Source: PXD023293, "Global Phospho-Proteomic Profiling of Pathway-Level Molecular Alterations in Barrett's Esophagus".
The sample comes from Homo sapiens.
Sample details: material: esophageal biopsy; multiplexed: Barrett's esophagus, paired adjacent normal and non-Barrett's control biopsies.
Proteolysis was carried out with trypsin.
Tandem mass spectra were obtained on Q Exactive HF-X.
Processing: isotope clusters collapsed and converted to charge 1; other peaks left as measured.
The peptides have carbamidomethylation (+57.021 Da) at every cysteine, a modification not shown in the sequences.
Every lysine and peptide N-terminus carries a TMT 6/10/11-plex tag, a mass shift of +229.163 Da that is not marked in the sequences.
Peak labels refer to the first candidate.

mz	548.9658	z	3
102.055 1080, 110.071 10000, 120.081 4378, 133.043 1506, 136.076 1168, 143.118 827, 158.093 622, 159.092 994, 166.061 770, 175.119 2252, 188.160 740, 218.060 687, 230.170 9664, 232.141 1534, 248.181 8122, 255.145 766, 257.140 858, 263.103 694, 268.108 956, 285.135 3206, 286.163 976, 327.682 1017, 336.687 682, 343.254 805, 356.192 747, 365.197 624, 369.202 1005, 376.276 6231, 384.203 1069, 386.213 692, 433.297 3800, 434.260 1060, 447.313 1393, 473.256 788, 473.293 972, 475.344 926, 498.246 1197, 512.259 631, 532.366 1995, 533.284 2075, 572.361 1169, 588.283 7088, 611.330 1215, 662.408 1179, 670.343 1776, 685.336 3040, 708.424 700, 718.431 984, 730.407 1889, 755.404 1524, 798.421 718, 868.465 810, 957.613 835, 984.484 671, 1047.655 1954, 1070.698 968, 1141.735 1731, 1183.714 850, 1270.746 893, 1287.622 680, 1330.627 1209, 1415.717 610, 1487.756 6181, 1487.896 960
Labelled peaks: 102.06 [Imm-E] | 230.17 [tag ion] | 376.28 [y1] | 433.30 [y2] | 473.26 [b2] | 588.28 [b3] | 685.34 [b4] | 718.43 [y5] | 798.42 [b5] | 984.48 [b7]
Candidate peptides:
- ENDPIEGLDGK	99%
Theoretical neutral mass: 1643.8772 Da
Mass error: -1.0 ppm
Bond coverage: 8 of 10
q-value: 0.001
Protein: Serine protease inhibitor Kazal-type 5 (SPINK5, Q9NQ38)
Residues whose order the peaks leave open: E1-N2, L8-D9